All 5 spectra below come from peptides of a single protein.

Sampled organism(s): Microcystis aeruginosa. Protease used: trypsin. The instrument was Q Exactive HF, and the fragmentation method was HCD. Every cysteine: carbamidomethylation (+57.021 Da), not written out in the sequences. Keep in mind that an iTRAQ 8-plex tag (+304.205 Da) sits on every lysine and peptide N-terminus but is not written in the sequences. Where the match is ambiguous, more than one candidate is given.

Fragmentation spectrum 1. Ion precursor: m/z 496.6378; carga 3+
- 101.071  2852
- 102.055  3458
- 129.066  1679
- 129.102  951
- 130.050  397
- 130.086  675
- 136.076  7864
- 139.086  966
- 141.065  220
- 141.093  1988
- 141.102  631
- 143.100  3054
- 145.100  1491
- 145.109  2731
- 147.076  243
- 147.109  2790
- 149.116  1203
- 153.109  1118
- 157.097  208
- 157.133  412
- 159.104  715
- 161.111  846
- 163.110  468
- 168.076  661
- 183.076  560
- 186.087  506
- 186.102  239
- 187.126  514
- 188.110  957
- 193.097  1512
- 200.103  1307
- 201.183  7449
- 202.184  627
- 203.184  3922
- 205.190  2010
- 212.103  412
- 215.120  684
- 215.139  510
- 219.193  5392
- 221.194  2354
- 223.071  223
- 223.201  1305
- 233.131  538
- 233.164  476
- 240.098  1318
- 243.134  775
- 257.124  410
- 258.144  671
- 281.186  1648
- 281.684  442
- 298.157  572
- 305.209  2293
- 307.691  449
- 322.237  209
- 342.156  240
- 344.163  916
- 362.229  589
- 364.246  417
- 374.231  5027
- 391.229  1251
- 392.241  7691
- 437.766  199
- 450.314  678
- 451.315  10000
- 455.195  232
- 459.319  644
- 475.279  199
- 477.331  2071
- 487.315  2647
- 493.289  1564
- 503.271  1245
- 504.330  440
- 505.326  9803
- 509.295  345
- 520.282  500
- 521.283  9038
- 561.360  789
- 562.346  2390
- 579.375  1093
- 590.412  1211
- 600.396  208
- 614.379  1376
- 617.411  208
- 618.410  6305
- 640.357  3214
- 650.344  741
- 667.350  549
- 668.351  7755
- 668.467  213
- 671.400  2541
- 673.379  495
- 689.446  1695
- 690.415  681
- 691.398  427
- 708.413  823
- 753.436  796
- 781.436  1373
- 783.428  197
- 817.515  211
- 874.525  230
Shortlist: {"SLLAQGYK": "high"}
Peak identities: immonium Q (101.071), immonium Y (136.076), int. AQG (257.124), tag ion (305.209), y2++ (307.691), a1 (364.246), b1 (392.241), y1 (451.315), a2 (477.331), b2-H2O (487.315), b2 (505.326), a3 (590.412), b3-H2O (600.396), y2 (614.379), b3 (618.410), y3 (671.400), b4 (689.446), b6 (874.525)

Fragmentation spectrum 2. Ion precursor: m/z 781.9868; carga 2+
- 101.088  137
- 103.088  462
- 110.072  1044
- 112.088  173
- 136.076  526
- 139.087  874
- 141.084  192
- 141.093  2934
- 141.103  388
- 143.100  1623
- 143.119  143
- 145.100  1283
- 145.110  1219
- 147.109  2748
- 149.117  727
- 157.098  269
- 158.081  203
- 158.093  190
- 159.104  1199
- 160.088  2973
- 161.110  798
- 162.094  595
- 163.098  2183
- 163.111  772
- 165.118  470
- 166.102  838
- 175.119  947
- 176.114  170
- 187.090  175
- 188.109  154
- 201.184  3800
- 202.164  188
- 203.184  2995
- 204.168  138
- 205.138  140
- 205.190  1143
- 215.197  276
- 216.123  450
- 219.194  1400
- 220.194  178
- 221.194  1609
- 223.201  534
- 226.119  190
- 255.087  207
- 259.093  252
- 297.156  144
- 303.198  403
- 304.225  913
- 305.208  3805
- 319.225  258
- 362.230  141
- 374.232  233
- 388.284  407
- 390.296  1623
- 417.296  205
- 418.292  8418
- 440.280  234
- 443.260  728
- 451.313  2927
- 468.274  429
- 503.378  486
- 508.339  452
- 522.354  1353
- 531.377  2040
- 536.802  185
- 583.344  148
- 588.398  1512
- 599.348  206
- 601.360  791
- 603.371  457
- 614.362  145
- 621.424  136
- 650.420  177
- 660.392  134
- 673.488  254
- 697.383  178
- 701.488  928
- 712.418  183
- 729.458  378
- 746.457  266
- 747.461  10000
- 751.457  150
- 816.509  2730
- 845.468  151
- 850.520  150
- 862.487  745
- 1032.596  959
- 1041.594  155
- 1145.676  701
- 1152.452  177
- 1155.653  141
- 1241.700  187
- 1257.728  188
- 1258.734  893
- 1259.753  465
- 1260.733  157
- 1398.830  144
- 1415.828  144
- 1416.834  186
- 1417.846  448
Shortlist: {"LIGIDPQAK": "high"}
Peak identities: int. PQA (297.156), y4++ (374.232), a1 (390.296), b1 (418.292), y1 (451.313), a2 (503.378), y2 (522.354), b2 (531.377), b3 (588.398), y3 (650.420), a4 (673.488), b4 (701.488), y4 (747.461), b5 (816.509), y5-NH3 (845.468), y5 (862.487), y7 (1032.596), y8 (1145.676)

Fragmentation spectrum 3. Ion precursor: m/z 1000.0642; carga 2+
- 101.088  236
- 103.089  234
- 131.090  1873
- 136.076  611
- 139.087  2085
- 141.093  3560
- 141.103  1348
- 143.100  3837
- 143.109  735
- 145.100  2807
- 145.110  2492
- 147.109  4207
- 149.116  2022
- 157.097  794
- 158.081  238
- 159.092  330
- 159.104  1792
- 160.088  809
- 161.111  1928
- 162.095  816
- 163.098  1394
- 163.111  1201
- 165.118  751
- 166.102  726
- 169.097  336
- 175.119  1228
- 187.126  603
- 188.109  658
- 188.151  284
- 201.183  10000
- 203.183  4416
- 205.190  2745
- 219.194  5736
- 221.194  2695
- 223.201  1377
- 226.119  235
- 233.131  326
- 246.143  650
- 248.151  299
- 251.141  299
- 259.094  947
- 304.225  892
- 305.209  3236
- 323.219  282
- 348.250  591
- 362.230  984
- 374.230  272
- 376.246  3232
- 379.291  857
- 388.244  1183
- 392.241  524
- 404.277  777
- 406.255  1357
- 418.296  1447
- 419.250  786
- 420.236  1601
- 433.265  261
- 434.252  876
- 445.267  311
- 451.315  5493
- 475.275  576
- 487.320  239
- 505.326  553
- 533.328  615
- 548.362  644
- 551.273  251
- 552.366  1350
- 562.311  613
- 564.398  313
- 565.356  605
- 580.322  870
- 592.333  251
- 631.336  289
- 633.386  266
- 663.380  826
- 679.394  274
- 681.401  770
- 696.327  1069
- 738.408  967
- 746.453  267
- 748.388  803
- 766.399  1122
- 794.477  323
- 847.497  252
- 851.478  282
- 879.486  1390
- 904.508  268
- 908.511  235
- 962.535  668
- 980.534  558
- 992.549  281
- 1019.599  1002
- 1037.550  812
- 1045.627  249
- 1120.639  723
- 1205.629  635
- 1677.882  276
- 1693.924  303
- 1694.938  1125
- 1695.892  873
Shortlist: {"TSSWLTGPAIETK": "high"}
Peak identities: immonium W (159.092), tag ion (305.209), b1 (406.255), y1 (451.315), b2-H2O (475.275), y2 (552.366), b3-H2O (562.311), b3 (580.322), y3 (681.401), a4 (738.408), b4-H2O (748.388), b4 (766.399), y4 (794.477), y5-H2O (847.497), b5 (879.486), b6-H2O (962.535), b6 (980.534), y7 (1019.599), b7 (1037.550), y8 (1120.639), b9 (1205.629)

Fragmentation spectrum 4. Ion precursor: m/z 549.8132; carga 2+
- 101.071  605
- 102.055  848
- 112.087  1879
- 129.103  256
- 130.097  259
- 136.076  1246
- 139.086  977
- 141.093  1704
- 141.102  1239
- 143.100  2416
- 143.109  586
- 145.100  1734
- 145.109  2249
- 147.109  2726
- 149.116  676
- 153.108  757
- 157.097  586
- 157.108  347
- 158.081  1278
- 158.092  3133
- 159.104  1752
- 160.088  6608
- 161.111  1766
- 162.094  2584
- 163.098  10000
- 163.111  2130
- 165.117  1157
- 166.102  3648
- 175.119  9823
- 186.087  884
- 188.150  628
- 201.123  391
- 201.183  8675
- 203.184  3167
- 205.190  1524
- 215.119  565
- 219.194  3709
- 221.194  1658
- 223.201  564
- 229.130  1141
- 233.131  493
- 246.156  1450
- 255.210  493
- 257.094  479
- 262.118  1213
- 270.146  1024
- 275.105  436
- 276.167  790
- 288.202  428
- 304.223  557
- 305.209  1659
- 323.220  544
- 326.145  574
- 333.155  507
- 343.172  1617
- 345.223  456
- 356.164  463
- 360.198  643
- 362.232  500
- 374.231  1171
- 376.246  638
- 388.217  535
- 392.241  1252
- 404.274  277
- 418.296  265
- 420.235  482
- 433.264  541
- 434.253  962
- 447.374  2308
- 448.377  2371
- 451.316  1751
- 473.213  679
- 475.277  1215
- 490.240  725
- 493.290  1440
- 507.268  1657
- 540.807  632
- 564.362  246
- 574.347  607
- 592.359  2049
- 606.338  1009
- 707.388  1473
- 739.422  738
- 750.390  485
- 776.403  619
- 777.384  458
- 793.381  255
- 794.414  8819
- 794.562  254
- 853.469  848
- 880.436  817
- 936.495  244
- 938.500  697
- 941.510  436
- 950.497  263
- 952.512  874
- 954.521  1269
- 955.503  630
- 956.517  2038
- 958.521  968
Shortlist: {"STVFNAR": "high"}
Peak identities: immonium R-NH3 (112.087), y1-H2O (157.108), y1-NH3 (158.092), y1 (175.119), y2-NH3 (229.130), y2 (246.156), tag ion (305.209), int. FNA (333.155), y3-NH3 (343.172), y3 (360.198), b1 (392.241), b2-H2O (475.277), y4-NH3 (490.240), b2 (493.290), y4 (507.268), p-H2O++ (540.807), a3 (564.362), b3-H2O (574.347), b3 (592.359), y5 (606.338), y6 (707.388), b4 (739.422), b5 (853.469)

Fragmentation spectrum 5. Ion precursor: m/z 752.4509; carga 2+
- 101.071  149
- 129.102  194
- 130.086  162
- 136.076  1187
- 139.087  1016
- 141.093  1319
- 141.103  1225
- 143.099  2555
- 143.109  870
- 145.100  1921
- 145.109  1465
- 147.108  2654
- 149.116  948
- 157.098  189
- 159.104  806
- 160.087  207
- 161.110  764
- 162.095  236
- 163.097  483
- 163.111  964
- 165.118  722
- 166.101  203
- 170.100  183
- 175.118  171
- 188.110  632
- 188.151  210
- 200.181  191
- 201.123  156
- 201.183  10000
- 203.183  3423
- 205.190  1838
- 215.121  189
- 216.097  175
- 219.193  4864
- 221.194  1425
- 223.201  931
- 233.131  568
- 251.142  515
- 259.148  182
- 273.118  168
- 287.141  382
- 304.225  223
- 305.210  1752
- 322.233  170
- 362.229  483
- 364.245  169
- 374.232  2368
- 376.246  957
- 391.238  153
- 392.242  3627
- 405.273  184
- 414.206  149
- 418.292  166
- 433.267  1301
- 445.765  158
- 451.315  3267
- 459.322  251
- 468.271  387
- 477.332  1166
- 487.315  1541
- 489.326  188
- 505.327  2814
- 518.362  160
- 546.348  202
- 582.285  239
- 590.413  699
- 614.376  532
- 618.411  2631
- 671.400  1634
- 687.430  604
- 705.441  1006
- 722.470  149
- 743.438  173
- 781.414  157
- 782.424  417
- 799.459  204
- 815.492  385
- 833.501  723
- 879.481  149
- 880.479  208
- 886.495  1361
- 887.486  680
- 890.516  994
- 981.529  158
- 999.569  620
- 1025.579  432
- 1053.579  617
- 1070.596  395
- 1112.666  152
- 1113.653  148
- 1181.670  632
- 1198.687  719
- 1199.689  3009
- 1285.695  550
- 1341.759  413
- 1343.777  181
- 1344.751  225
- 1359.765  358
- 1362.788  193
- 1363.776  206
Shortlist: {"SLLSQGYK": "high"}
Peak identities: immonium Q (101.071), immonium Y (136.076), int. SQG (273.118), tag ion (305.210), a1 (364.245), b1 (392.242), y1 (451.315), a2 (477.332), b2-H2O (487.315), b2 (505.327), a3 (590.413), y2 (614.376), b3 (618.411), y3 (671.400), b4-H2O (687.430), b4 (705.441), p-H2O++ (743.438), y4-NH3 (782.424), y4 (799.459), b5-H2O (815.492), b5 (833.501), y5 (886.495), b6 (890.516), y6 (999.569), b7 (1053.579), y7 (1112.666)

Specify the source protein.
Carboxysome assembly protein CcmM (ccmM, B0JVM0).

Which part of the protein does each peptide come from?
STVFNAR (122-128), SLLSQGYK (233-240), TSSWLTGPAIETK (360-372), LIGIDPQAK (395-403), SLLAQGYK (455-462).

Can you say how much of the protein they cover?
45/652 residues (7%).